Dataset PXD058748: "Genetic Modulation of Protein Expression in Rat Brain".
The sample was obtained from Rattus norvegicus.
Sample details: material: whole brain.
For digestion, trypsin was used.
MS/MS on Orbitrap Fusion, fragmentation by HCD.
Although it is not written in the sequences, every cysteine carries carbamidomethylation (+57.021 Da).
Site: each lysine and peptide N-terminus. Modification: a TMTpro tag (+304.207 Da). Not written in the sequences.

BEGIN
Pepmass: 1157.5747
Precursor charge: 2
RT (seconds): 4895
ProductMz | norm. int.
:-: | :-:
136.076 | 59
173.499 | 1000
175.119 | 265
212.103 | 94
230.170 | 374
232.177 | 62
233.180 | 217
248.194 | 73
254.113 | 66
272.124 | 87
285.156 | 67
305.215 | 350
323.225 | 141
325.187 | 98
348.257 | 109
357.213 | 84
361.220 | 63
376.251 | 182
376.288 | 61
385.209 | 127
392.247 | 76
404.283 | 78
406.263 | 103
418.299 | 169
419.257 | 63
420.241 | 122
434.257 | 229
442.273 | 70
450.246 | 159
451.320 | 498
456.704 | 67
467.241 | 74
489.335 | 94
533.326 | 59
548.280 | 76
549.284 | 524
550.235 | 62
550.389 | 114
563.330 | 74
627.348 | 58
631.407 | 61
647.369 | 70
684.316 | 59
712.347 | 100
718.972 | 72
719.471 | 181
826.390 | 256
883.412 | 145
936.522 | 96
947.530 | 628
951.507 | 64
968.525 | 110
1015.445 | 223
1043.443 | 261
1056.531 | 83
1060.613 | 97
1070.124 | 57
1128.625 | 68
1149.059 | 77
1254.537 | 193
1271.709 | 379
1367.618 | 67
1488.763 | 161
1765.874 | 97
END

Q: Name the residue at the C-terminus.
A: R = arginine.

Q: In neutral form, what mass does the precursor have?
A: The m/z less the proton mass (1.00728), all multiplied by 2, is 2313.135 Da.

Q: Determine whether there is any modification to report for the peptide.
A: No, nothing to report.

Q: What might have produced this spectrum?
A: EDYNGCPNIPSSLIFQR (99%)

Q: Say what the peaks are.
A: 136.076 [imm Y], 175.119 [y1], 254.113 [int. PSS-H2O], 272.124 [int. PSS], 305.215 [tag ion], 325.187 [int. PNI], 385.209 [int. IPSS], 406.263 [a1], 434.257 [b1], 450.246 [y3], 549.284 [b2], 563.330 [y4], 627.348 [y11-H2O(2+)], 712.347 [b3], 826.390 [b4], 883.412 [b5], 947.530 [y8], 1015.445 [a6], 1043.443 [b6], 1060.613 [y9], 1149.059 [parent-NH3(2+)], 1254.537 [b8], 1271.709 [y11], 1367.618 [b9], 1488.763 [y13], 1765.874 [y15]